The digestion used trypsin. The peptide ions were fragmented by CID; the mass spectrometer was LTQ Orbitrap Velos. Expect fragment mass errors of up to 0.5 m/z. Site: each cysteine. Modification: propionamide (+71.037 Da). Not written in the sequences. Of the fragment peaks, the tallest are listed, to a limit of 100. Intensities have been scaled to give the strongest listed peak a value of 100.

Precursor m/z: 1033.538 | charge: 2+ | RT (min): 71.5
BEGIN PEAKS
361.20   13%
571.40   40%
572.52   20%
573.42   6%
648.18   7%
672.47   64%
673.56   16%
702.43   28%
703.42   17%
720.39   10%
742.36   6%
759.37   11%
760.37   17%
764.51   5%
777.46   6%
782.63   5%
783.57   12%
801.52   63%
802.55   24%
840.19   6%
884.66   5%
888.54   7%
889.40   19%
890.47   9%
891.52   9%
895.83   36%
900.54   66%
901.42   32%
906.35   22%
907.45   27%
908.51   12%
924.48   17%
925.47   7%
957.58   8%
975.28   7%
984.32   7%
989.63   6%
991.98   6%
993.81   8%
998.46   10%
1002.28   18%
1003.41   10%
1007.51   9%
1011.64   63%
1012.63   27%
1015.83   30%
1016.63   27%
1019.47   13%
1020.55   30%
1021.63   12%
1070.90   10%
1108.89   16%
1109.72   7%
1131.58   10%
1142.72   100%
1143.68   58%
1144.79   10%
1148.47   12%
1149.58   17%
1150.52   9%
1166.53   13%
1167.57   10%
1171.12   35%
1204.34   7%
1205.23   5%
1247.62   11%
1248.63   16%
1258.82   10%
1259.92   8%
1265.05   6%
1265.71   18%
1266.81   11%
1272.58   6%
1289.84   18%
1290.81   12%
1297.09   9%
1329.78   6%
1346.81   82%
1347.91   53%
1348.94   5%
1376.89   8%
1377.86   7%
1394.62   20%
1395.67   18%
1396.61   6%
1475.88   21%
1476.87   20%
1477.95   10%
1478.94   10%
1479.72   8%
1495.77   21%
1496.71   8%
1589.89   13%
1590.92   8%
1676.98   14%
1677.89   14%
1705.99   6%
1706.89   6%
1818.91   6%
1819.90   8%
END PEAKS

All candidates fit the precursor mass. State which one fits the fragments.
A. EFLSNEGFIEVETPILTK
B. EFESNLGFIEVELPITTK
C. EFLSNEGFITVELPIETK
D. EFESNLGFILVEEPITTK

Answer: A, EFLSNEGFIEVETPILTK. Match counts for b and y ions: 21 for A, 16 for B, 14 for C and 11 for D.

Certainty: confident, 99%
Peak assignments:
ion	m/z
y3	361.20
y5	571.40
y5 isotope	572.52
y6	672.47
y6 isotope	673.56
b6-H2O	702.43
b6	720.39
b7-H2O	759.37
b7-NH3	760.37
b7	777.46
y7-H2O	783.57
y7	801.52
y7 isotope	802.55
y16 2+	895.83
y8	900.54
y8 isotope	901.42
b8-H2O	906.35
b8-NH3	907.45
b8-NH3 isotope	908.51
b8	924.48
b8 isotope	925.47
b9-H2O	1019.47
b9-NH3	1020.55
b9-NH3 isotope	1021.63
y10	1142.72
y10 isotope	1143.68
b10-H2O	1148.47
b10-NH3	1149.58
b10-NH3 isotope	1150.52
b10	1166.53
b10 isotope	1167.57
b11-H2O	1247.62
b11-NH3	1248.63
b11	1265.71
b11 isotope	1266.81
y11	1289.84
y11 isotope	1290.81
y12-NH3	1329.78
y12	1346.81
y12 isotope	1347.91
b12	1394.62
b12 isotope	1395.67
y13	1475.88
y13 isotope	1476.87
b13	1495.77
b13 isotope	1496.71
y14	1589.89
y14 isotope	1590.92
y15	1676.98
y15 isotope	1677.89
b15	1705.99
b15 isotope	1706.89
b16	1818.91
b16 isotope	1819.90